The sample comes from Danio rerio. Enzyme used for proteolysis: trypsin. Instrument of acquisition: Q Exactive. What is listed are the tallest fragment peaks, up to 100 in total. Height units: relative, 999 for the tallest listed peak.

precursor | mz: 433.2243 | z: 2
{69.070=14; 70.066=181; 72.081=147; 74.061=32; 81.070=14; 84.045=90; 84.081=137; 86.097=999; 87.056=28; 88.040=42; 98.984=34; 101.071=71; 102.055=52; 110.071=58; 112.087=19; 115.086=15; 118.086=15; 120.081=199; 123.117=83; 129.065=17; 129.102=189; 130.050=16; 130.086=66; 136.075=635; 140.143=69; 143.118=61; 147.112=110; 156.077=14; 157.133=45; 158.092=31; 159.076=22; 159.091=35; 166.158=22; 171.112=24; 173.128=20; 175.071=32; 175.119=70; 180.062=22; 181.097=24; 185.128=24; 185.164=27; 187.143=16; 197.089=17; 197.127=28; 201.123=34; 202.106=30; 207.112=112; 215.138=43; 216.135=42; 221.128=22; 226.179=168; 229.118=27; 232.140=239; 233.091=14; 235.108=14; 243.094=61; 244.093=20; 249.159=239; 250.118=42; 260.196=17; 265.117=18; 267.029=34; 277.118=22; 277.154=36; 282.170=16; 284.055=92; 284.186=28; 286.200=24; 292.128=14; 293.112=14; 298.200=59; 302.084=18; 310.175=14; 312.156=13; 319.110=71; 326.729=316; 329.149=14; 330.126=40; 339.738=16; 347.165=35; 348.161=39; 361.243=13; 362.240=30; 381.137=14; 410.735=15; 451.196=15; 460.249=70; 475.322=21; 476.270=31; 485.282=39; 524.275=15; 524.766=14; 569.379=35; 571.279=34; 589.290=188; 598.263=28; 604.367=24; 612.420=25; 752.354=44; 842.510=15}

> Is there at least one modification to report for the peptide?
Modifications to report: none.

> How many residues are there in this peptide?
Residues: 7.

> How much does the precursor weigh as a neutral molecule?
864.434 Da; that is (m/z − 1.00728) times 2.

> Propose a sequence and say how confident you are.
1. LYELDGR, 0.99

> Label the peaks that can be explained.
immonium E-H2O 84.045 | immonium L/I 86.097 | immonium D 88.040 | immonium E 102.055 | immonium R-NH3 112.087 | immonium Y 136.075 | y1-NH3 158.092 | y1 175.119 | y2 232.140 | a2 249.159 | b2 277.154 | y3 347.165 | y4 460.249 | y5-H2O 571.279 | y5 589.290 | y6 752.354

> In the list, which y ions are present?
y1, y2, y3, y4, y5 and y6.

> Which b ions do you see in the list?
b2.

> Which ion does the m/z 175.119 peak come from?
The signal at m/z 175.119 corresponds to y1, namely the last residue (R), charge 1+.